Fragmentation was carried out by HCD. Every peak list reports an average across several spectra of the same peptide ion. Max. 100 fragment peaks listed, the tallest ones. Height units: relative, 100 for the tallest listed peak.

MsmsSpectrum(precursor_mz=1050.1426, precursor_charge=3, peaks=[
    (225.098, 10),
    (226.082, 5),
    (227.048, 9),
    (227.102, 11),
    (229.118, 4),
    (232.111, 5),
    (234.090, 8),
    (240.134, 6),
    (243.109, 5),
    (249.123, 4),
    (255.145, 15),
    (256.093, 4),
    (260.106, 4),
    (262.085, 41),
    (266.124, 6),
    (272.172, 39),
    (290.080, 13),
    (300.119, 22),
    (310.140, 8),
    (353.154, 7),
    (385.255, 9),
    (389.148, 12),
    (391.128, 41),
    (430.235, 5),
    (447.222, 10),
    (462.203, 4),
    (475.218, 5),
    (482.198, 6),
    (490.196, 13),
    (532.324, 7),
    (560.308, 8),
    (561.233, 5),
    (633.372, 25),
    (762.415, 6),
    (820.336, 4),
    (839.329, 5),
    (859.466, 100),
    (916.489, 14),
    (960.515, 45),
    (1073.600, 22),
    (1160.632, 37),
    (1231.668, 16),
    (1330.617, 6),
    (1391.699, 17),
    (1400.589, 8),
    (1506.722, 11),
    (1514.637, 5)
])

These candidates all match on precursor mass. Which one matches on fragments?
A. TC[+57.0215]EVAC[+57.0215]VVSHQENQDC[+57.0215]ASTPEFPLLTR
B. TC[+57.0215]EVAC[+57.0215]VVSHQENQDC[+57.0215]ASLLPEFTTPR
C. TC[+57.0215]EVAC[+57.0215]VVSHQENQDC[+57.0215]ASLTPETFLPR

Result: C, TC[+57.0215]EVAC[+57.0215]VVSHQENQDC[+57.0215]ASLTPETFLPR. A count of matched b and y ions gives 12 for A, 14 for B and 20 for C.

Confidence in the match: 99%
Peak identities:
- 272.172: y2
- 385.255: y3
- 532.324: y4
- 633.372: y5
- 762.415: y6
- 859.466: y7
- 430.235: y7^2
- 960.515: y8
- 1073.600: y9
- 1160.632: y10
- 1231.668: y11
- 1391.699: y12
- 1506.722: y13
- 262.085: b2
- 391.128: b3
- 490.196: b4
- 561.233: b5
- 820.336: b7
- 1400.589: b12
- 1514.637: b13
- 255.145: y2-NH3
- 234.090: a2
- 462.203: a4
- 225.098: internal SH
- 227.102: internal PE
- 229.118: internal EV
- 232.111: internal C[+57.0215]V-CO
- 243.109: internal NQ
- 249.123: internal TF
- 260.106: internal C[+57.0215]V
- 266.124: internal HQ
- 290.080: internal C[+57.0215]E
- 353.154: internal SHQ
- 389.148: internal C[+57.0215]EV
- 475.218: internal PETF
- 482.198: internal SHQE